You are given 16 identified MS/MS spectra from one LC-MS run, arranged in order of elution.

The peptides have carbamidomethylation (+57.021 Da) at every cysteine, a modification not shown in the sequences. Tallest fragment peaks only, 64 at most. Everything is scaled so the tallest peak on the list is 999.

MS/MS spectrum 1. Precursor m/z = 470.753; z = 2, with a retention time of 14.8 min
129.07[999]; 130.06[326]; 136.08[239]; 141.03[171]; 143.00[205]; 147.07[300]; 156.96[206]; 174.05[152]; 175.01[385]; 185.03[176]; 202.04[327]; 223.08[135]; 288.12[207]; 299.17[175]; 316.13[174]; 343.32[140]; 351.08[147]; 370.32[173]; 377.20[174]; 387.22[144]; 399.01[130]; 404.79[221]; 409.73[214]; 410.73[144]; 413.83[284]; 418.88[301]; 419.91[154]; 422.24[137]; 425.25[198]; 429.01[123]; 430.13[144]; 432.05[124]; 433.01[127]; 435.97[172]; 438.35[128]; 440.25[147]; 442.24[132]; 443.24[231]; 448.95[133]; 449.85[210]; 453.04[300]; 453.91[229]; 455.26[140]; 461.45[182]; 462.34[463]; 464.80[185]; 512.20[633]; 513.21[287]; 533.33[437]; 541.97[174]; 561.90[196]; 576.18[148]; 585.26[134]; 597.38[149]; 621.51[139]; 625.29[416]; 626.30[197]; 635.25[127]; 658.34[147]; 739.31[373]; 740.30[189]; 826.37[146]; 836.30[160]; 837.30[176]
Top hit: NSNISHIR
Probability: 0.99
Could also be: nothing close
Assigned peaks: 174.05 is a_2 | 175.01 is y_1 | 185.03 is b_2-NH3 | 202.04 is b_2 | 288.12 is y_2 | 316.13 is b_3 | 370.32 is y_6 2+ | 413.83 is y_7 2+ | 425.25 is y_3 | 512.20 is y_4 | 513.21 is y_4 13C | 625.29 is y_5 | 626.30 is y_5 13C | 635.25 is b_6-H2O | 739.31 is y_6 | 740.30 is y_6 13C | 826.37 is y_7

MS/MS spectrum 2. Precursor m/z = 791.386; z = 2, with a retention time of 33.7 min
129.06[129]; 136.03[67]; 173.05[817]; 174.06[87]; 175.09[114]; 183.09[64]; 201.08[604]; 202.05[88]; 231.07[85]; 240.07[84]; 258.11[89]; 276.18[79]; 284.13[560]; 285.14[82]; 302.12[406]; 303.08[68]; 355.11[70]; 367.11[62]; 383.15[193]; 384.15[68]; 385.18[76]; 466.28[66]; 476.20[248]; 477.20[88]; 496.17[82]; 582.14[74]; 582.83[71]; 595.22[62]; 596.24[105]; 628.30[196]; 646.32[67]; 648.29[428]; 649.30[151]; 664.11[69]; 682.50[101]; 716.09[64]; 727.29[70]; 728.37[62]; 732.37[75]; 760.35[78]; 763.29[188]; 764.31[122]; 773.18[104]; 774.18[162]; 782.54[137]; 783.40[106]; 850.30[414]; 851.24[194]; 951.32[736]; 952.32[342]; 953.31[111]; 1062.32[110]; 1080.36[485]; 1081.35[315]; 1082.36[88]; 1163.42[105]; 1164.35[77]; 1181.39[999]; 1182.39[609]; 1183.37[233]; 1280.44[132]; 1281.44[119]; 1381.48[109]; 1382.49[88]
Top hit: TVTVTETSDGDTVTR
Probability: 0.99
Could also be: nothing close
Assigned peaks: 173.05 is a_2 | 175.09 is y_1 | 183.09 is b_2-H2O | 201.08 is b_2 | 258.11 is y_2-H2O | 276.18 is y_2 | 284.13 is b_3-H2O | 302.12 is b_3 | 383.15 is b_4-H2O | 476.20 is y_4 | 477.20 is y_4 13C | 582.14 is y_11-H2O 2+ | 648.29 is y_6 | 649.30 is y_6 13C | 732.37 is b_7 | 763.29 is y_7 | 782.54 is prec-H2O 2+ | 850.30 is y_8 | 851.24 is y_8 13C | 951.32 is y_9 | 952.32 is y_9 13C | 1062.32 is y_10-H2O | 1080.36 is y_10 | 1081.35 is y_10 13C | 1163.42 is y_11-H2O | 1181.39 is y_11 | 1182.39 is y_11 13C | 1280.44 is y_12 | 1281.44 is y_12 13C | 1381.48 is y_13 | 1382.49 is y_13 13C

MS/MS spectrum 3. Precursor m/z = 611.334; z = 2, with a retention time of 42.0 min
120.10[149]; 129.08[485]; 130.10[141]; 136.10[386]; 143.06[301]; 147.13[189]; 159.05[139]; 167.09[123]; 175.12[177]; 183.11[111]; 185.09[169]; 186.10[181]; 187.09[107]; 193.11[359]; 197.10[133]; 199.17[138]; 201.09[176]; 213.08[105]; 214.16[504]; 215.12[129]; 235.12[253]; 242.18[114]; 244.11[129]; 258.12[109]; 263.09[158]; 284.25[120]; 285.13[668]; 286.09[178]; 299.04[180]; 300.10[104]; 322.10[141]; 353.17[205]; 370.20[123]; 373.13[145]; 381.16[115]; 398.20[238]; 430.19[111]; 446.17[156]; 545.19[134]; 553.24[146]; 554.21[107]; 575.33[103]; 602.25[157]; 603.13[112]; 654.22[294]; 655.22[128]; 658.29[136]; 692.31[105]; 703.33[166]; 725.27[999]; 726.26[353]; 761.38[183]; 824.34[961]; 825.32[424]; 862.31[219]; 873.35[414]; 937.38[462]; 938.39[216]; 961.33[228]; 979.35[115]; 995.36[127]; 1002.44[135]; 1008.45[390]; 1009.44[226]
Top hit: VNALVATYQSR
Probability: 0.99
Could also be: nothing close
Assigned peaks: 136.10 is Imm-Y | 175.12 is y_1 | 186.10 is a_2 | 197.10 is b_2-NH3 | 214.16 is b_2 | 244.11 is y_2-H2O | 285.13 is b_3 | 370.20 is a_4 | 373.13 is y_3-NH3 | 381.16 is b_4-NH3 | 398.20 is b_4 | 553.24 is y_4 | 602.25 is prec-H2O 2+ | 654.22 is y_5 | 655.22 is y_5 13C | 725.27 is y_6 | 726.26 is y_6 13C | 824.34 is y_7 | 825.32 is y_7 13C | 937.38 is y_8 | 938.39 is y_8 13C | 1008.45 is y_9 | 1009.44 is y_9 13C

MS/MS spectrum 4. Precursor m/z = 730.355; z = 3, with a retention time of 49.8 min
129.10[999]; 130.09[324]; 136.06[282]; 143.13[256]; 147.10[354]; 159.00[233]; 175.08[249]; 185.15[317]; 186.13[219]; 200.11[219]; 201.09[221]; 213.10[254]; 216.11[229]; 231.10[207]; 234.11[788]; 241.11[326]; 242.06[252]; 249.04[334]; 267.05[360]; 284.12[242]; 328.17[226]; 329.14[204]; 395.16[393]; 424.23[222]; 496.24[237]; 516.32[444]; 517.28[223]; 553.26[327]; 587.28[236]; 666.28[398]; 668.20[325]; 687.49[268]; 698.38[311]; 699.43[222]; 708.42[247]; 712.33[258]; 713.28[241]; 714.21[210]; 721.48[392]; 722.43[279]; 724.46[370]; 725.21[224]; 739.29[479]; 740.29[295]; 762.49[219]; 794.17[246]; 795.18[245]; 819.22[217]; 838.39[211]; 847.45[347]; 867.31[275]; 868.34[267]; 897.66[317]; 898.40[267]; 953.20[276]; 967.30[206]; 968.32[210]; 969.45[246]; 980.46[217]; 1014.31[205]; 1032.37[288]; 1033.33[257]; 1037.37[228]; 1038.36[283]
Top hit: [+42.0106]-SHQTGIQANDDLKATFADSK
Probability: 0.99
Could also be: nothing close
Assigned peaks: 129.10 is y_1-H2O | 147.10 is y_1 | 175.08 is y_3 2+ | 216.11 is y_2-H2O | 234.11 is y_2 | 249.04 is b_2-H2O or b_4 2+ | 267.05 is b_2 | 284.12 is y_5 2+ | 395.16 is b_3 | 496.24 is b_4 | 553.26 is b_5 | 666.28 is b_6 | 668.20 is y_6 | 698.38 is y_13 2+ | 724.46 is prec-H2O 3+ | 739.29 is y_7 | 740.29 is y_7 13C | 762.49 is y_14 2+ | 819.22 is y_15 2+ | 847.45 is y_16 2+ | 867.31 is y_8 | 898.40 is y_17 2+ | 969.45 is b_18-H2O 2+ | 980.46 is y_9

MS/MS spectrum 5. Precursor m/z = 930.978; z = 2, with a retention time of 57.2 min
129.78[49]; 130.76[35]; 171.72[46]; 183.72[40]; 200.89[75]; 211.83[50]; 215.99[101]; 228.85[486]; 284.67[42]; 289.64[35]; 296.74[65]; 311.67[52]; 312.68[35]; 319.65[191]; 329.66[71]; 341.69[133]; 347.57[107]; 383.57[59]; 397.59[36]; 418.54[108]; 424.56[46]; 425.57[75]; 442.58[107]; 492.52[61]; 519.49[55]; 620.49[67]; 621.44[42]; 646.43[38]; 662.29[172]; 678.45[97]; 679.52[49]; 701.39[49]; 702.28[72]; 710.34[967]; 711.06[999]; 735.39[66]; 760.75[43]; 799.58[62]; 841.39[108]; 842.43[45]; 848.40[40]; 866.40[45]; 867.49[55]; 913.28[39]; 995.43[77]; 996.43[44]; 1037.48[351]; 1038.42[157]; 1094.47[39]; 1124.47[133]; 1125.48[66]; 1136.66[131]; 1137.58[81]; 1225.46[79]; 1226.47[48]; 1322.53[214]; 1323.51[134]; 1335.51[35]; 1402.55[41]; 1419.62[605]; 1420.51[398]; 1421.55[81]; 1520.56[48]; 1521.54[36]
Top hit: LNITPPTSPVYGSGGASSR
Probability: 0.99
Could also be: nothing close
Assigned peaks: 519.49 is y_11 2+ | 662.29 is y_14 2+ | 678.45 is y_8 | 679.52 is y_8 13C | 710.34 is y_15 2+ | 760.75 is y_16 2+ | 841.39 is y_9 | 842.43 is y_9 13C | 1037.48 is y_11 | 1038.42 is y_11 13C | 1124.47 is y_12 | 1125.48 is y_12 13C | 1225.46 is y_13 | 1226.47 is y_13 13C | 1322.53 is y_14 | 1323.51 is y_14 13C | 1402.55 is y_15-NH3 | 1419.62 is y_15 | 1420.51 is y_15 13C | 1520.56 is y_16 | 1521.54 is y_16 13C

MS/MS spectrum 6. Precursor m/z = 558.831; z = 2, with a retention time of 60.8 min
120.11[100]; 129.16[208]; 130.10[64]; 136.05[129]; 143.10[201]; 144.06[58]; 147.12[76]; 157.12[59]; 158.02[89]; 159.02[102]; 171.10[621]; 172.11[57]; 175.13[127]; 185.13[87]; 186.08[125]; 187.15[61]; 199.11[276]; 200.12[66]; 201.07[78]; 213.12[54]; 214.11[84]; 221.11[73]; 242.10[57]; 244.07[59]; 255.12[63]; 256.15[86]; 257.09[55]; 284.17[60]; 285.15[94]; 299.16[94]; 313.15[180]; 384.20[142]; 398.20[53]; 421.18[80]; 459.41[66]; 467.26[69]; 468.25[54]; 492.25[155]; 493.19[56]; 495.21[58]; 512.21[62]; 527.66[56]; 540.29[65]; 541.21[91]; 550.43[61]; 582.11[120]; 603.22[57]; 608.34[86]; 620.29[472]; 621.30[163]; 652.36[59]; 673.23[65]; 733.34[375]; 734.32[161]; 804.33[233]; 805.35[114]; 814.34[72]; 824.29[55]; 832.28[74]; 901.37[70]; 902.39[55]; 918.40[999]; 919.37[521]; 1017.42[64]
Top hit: VVNAIQAFVR
Probability: 0.99
Could also be: nothing close
Assigned peaks: 120.11 is Imm-F | 157.12 is y_1-H2O | 158.02 is y_1-NH3 | 171.10 is a_2 | 175.13 is y_1 | 199.11 is b_2 | 256.15 is y_2-H2O | 285.15 is a_3 | 313.15 is b_3 | 384.20 is b_4 | 421.18 is y_3 | 492.25 is y_4 | 493.19 is y_4 13C | 603.22 is y_5-NH3 | 608.34 is b_6-NH3 | 620.29 is y_5 | 621.30 is y_5 13C | 733.34 is y_6 | 734.32 is y_6 13C | 804.33 is y_7 | 805.35 is y_7 13C | 901.37 is y_8-NH3 | 918.40 is y_8 | 919.37 is y_8 13C

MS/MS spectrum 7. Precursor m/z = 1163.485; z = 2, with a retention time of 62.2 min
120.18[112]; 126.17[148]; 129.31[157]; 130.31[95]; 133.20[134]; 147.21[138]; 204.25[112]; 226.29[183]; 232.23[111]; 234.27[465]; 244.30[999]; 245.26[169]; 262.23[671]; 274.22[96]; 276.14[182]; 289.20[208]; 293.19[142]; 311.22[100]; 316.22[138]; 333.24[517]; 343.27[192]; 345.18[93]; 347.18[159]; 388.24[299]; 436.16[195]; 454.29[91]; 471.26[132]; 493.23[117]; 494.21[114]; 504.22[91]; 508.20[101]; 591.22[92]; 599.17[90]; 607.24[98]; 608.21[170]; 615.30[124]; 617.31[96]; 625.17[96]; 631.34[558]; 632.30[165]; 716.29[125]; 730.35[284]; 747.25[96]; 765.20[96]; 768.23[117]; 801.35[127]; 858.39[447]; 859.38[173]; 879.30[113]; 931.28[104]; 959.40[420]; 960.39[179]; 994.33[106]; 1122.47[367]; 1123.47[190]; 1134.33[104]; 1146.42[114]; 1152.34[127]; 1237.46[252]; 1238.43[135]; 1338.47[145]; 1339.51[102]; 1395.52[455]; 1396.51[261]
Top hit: NFACDCYGTDYTGAVCQVPK
Probability: 0.99
Could also be: nothing close
Assigned peaks: 120.18 is Imm-F | 147.21 is y_1 | 234.27 is a_2 | 244.30 is y_2 | 262.23 is b_2 | 316.22 is b_3-NH3 | 333.24 is b_3 | 343.27 is y_3 | 454.29 is y_4-NH3 | 471.26 is y_4 | 493.23 is b_4 | 591.22 is b_5-NH3 | 608.21 is b_5 | 631.34 is y_5 | 632.30 is y_5 13C | 730.35 is y_6 | 768.23 is b_6 | 801.35 is y_7 | 858.39 is y_8 | 859.38 is y_8 13C | 931.28 is b_7 | 959.40 is y_9 | 1122.47 is y_10 | 1123.47 is y_10 13C | 1237.46 is y_11 | 1238.43 is y_11 13C | 1338.47 is y_12 | 1339.51 is y_12 13C | 1395.52 is y_13 | 1396.51 is y_13 13C

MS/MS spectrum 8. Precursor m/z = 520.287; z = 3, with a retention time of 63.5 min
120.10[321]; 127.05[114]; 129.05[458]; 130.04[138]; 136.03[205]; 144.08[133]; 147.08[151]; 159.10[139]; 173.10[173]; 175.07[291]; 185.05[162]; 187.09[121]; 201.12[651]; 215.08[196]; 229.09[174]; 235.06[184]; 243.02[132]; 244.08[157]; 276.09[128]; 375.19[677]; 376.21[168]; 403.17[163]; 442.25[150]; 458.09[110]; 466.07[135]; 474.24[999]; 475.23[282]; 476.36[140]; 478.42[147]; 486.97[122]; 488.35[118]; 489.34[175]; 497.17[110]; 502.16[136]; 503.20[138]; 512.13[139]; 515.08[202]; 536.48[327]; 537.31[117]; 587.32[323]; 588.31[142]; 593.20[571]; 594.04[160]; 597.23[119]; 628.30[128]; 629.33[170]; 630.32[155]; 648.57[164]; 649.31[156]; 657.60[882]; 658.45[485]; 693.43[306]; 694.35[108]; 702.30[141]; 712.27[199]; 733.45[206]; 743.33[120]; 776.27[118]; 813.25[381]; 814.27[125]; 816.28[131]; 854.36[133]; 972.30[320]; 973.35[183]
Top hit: ADKSILDNDLVSLR
Probability: 0.99
Could also be: nothing close
Assigned peaks: 159.10 is a_2 | 175.07 is y_1 | 187.09 is b_2 | 375.19 is y_3 | 376.21 is y_3 13C | 474.24 is y_4 | 475.23 is y_4 13C | 486.97 is b_9 2+ | 497.17 is b_5-H2O | 587.32 is y_5 | 588.31 is y_5 13C | 593.20 is b_11 2+ | 628.30 is b_6 | 702.30 is y_6 | 743.33 is b_7 | 972.30 is b_9 | 973.35 is b_9 13C

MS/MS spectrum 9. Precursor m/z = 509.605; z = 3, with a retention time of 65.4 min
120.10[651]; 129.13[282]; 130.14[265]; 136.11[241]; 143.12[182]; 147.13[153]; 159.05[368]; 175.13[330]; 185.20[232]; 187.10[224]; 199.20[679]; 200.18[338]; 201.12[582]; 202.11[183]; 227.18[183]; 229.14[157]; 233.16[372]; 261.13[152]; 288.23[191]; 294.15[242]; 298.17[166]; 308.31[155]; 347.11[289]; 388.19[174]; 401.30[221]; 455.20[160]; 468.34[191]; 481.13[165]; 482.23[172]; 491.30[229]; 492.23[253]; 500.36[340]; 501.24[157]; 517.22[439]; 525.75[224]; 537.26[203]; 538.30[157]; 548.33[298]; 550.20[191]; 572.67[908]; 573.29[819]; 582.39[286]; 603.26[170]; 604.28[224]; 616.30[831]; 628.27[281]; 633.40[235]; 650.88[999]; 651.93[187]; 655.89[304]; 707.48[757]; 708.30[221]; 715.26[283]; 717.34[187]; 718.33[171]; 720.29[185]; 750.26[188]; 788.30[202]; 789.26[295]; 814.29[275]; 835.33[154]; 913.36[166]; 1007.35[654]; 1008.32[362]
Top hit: LLGVHGDDGDFLIR
Probability: 0.99
Could also be: nothing close
Assigned peaks: 120.10 is Imm-F | 175.13 is y_1 | 199.20 is a_2 | 201.12 is y_3 2+ | 227.18 is b_2 | 288.23 is y_2 | 347.11 is b_7 2+ | 401.30 is y_3 | 548.33 is y_4 | 572.67 is y_10 2+ | 650.88 is y_12 2+ | 707.48 is y_13 2+ | 720.29 is y_6 | 835.33 is y_7 | 1007.35 is y_9 | 1008.32 is y_9 13C

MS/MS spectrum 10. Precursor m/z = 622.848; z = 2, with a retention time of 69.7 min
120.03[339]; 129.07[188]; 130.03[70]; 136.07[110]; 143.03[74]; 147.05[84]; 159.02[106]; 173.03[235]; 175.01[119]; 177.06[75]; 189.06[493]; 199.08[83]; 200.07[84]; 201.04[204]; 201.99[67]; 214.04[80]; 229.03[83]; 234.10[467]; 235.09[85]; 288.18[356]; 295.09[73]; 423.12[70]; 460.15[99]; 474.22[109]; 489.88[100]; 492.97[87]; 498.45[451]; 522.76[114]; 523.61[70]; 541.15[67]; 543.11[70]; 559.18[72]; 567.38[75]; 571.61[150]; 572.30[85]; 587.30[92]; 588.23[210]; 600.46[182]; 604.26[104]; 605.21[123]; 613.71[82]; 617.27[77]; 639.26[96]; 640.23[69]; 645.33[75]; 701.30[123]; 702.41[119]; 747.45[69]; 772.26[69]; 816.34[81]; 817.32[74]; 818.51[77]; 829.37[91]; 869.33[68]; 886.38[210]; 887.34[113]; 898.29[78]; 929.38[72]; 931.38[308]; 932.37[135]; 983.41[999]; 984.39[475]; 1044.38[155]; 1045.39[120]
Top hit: SILDNDLVSLR
Probability: 0.99
Could also be: nothing close
Assigned peaks: 173.03 is a_2 | 175.01 is y_1 | 201.04 is b_2 | 288.18 is y_2 | 474.22 is y_4 | 522.76 is y_9 2+ | 543.11 is b_5 | 587.30 is y_5 | 613.71 is prec-H2O 2+ | 816.34 is y_7 | 929.38 is a_9 | 931.38 is y_8 | 932.37 is y_8 13C | 1044.38 is y_9 | 1045.39 is y_9 13C

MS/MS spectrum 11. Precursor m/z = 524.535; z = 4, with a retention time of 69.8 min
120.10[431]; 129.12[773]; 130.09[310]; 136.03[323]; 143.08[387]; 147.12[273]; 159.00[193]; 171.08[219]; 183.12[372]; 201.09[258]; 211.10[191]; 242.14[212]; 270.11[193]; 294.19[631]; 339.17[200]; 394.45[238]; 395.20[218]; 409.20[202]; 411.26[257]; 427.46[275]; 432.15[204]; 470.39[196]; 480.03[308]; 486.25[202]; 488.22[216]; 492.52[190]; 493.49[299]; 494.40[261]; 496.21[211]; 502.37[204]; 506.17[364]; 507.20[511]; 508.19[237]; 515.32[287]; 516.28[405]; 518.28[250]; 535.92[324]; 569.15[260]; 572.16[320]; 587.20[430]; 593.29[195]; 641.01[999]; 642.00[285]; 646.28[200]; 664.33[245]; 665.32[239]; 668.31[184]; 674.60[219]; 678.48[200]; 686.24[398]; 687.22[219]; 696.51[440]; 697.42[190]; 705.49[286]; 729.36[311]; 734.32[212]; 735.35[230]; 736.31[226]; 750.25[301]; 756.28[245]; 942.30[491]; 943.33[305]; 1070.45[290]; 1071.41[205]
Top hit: VKEETVEPIKWALYDFK
Probability: 0.99
Could also be: nothing close
Assigned peaks: 120.10 is Imm-F | 136.03 is Imm-Y | 147.12 is y_1 | 159.00 is Imm-W | 294.19 is y_2 or b_5 2+ | 339.17 is b_3-H2O | 409.20 is y_3 | 486.25 is b_4 | 535.92 is y_8 2+ | 569.15 is b_5-H2O | 572.16 is y_4 | 587.20 is b_5 | 641.01 is y_10 2+ | 668.31 is b_6-H2O or y_5-NH3 | 686.24 is b_6 | 687.22 is b_6 13C | 705.49 is y_11 2+ | 756.28 is y_6 | 942.30 is y_7 | 943.33 is y_7 13C | 1070.45 is y_8 | 1071.41 is y_8 13C

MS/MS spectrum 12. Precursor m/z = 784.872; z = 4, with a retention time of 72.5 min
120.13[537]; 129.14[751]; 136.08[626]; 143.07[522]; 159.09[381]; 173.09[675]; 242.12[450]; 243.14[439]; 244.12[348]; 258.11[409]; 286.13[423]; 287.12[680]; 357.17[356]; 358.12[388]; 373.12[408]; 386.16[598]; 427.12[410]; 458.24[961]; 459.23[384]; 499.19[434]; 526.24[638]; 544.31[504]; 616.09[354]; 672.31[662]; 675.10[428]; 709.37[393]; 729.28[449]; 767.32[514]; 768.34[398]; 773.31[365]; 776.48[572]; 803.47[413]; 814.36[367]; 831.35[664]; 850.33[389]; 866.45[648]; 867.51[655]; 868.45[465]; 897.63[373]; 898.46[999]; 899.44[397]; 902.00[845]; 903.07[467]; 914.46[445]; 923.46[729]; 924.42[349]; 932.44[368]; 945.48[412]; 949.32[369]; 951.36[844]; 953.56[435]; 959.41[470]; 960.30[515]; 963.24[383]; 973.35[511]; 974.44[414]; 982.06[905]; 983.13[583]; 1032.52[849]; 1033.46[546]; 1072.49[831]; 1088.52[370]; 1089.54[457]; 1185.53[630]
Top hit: TAIPDCSSQLTCAADQELSLCNKDPLTK
Probability: 0.90
Could also be: nothing close
Assigned peaks: 173.09 is b_2 | 258.11 is a_3 | 286.13 is b_3 | 458.24 is y_4 | 459.23 is y_4 13C | 831.35 is y_14 2+ | 866.45 is y_15 2+ | 902.00 is y_16 2+ | 951.36 is y_25 3+ | 960.30 is b_9 | 982.06 is y_17 2+ | 1032.52 is y_18 2+ | 1088.52 is y_9

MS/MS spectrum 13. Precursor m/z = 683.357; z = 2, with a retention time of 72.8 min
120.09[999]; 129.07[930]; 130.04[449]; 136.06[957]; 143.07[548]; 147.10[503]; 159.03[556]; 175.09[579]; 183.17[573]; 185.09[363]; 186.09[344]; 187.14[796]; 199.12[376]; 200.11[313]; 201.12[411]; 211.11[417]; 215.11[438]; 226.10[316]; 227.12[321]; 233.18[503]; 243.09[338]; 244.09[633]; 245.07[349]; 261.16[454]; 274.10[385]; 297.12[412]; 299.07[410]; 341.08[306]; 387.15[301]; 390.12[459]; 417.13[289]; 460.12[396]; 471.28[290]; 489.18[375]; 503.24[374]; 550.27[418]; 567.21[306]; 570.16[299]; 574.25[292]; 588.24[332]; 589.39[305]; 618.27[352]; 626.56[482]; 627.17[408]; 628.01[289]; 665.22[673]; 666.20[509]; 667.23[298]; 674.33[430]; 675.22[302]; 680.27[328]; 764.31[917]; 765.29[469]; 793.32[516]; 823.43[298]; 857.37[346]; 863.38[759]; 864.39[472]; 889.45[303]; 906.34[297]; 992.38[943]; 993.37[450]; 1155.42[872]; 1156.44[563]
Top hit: LPYEVVDFEVR
Probability: 0.99
Could also be: nothing close
Assigned peaks: 120.09 is Imm-F | 136.06 is Imm-Y | 175.09 is y_1 | 211.11 is b_2 | 274.10 is y_2 | 503.24 is b_4 | 550.27 is y_4 | 574.25 is a_5 | 665.22 is y_5 | 674.33 is prec-H2O 2+ | 764.31 is y_6 | 765.29 is y_6 13C | 863.38 is y_7 | 864.39 is y_7 13C | 992.38 is y_8 | 993.37 is y_8 13C | 1155.42 is y_9 | 1156.44 is y_9 13C

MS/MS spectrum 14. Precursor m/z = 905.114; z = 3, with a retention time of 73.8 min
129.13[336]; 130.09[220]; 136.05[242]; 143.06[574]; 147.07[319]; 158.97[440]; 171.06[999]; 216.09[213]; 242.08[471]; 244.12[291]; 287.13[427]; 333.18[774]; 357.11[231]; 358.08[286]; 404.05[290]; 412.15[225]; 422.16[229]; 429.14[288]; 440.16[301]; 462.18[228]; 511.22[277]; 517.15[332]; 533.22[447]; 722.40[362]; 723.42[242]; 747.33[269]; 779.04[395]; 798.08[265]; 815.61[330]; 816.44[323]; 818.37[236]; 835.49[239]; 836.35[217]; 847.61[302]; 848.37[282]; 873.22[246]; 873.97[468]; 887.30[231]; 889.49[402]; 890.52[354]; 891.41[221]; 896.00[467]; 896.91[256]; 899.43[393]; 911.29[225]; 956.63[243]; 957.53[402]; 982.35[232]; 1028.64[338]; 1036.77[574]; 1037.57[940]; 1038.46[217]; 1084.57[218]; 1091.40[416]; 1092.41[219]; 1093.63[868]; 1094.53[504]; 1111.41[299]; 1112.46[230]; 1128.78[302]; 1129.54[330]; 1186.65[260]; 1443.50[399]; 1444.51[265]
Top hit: VAATNALCDQLIGTGHSDAATIAEWK
Probability: 0.99
Could also be: nothing close
Assigned peaks: 129.13 is y_1-H2O | 143.06 is a_2 | 147.07 is y_1 | 158.97 is Imm-W | 171.06 is b_2 | 242.08 is b_3 | 333.18 is y_2 | 440.16 is b_5-NH3 | 462.18 is y_3 | 511.22 is b_6-NH3 | 533.22 is y_4 | 722.40 is y_14 2+ | 747.33 is y_6 | 779.04 is y_15 2+ | 818.37 is y_7 | 835.49 is y_16 2+ | 889.49 is y_8 | 1036.77 is y_19 2+ | 1084.57 is y_20-H2O 2+ | 1091.40 is y_10 | 1092.41 is y_10 13C | 1093.63 is y_20 2+ | 1128.78 is y_21 2+ | 1443.50 is y_14 | 1444.51 is y_14 13C

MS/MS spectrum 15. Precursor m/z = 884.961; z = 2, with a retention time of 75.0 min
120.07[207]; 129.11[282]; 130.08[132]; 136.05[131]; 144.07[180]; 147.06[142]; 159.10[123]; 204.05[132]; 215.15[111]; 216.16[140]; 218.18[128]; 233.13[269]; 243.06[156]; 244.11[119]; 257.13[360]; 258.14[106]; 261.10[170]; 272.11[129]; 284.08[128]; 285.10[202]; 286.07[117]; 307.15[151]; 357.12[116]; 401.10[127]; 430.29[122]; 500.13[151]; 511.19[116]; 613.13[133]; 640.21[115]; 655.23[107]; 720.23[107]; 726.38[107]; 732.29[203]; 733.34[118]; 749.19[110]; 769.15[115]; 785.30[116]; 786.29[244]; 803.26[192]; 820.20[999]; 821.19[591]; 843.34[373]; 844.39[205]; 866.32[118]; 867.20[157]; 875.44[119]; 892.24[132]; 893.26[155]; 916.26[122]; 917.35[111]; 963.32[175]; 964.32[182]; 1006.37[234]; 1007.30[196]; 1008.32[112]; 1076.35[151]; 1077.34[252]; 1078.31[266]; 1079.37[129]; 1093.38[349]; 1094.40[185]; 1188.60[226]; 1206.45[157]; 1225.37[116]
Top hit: LFNTSLSYGPSGDLLGK
Probability: 0.99
Could also be: nothing close
Assigned peaks: 120.07 is Imm-F | 136.05 is Imm-Y | 147.06 is y_1 | 204.05 is y_2 | 233.13 is a_2 | 243.06 is b_2-H2O | 261.10 is b_2 | 357.12 is b_3-H2O | 430.29 is y_4 | 786.29 is y_8 | 843.34 is y_9 | 844.39 is y_9 13C | 1006.37 is y_10 | 1076.35 is y_11-NH3 | 1093.38 is y_11 | 1094.40 is y_11 13C | 1206.45 is y_12 or b_12-H2O

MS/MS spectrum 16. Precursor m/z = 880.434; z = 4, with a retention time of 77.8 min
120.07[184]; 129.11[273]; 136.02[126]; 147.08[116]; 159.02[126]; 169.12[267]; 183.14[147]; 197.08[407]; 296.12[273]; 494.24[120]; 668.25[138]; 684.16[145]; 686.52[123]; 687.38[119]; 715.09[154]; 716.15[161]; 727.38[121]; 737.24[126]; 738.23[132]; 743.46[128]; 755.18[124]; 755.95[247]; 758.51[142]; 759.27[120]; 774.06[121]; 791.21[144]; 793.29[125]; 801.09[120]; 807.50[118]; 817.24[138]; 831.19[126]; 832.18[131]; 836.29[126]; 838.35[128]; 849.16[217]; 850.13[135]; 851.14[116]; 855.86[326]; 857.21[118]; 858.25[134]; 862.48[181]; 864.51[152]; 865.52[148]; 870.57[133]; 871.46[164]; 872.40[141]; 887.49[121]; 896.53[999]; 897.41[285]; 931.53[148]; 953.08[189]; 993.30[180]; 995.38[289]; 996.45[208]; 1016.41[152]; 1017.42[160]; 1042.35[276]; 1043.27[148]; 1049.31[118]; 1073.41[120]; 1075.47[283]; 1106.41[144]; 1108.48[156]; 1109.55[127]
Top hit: VPVVFNAGDDTKEIEIPIEDDNIEEKDEAFK
Probability: 0.99
Could also be: nothing close
Assigned peaks: 120.07 is Imm-F | 129.11 is y_1-H2O | 147.08 is y_1 | 169.12 is a_2 | 183.14 is y_3 2+ | 197.08 is b_2 | 296.12 is b_3 | 494.24 is y_4 | 727.38 is b_7 | 737.24 is y_6 | 743.46 is b_14 2+ | 855.86 is b_16-H2O 2+ or b_16-NH3 2+ | 864.51 is b_16 2+ | 896.53 is y_15 2+ | 953.08 is y_16 2+ | 993.30 is y_26 3+ | 995.38 is y_8 | 1017.42 is y_17 2+ | 1042.35 is y_27 3+ | 1108.48 is y_9 | 1109.55 is y_9 13C

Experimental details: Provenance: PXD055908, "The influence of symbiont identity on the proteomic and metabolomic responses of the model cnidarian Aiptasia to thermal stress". The biological material was derived from Exaiptasia diaphana. The sample: material: host tissue fraction (symbionts removed). The digest was prepared with trypsin. The peptide ions were fragmented by HCD; the mass spectrometer was Orbitrap Fusion Lumos. Fragment m/z values are accurate only to about 0.5.